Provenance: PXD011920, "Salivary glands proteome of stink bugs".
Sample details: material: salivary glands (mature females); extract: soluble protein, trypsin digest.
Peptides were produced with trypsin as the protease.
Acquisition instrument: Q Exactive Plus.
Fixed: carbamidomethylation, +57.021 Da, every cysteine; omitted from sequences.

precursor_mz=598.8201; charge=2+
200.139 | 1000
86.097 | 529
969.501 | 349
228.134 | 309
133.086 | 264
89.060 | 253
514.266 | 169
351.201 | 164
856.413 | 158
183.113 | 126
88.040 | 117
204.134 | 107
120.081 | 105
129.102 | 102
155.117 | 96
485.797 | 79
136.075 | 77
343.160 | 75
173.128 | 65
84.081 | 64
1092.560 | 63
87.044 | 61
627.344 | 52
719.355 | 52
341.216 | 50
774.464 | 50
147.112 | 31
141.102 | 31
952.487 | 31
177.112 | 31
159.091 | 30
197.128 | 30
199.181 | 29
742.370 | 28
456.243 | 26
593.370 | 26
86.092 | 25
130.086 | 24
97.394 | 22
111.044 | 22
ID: NILNDIYFGK
Est. probability: 0.99
Elemental formula: C56H85N13O16
Error: +1.6 ppm
Share of listed intensity explained: 72%
Assigned peaks: {"84.081": "immonium K-NH3", "86.097": "immonium L/I", "88.040": "immonium D", "120.081": "immonium F", "129.102": "y1-H2O", "130.086": "y1-NH3", "136.075": "immonium Y", "147.112": "y1", "200.139": "a2", "204.134": "y2", "228.134": "b2", "341.216": "b3", "343.160": "int LND", "351.201": "y3", "456.243": "int ILND", "514.266": "y4", "627.344": "y5", "742.370": "y6", "856.413": "y7", "969.501": "y8"}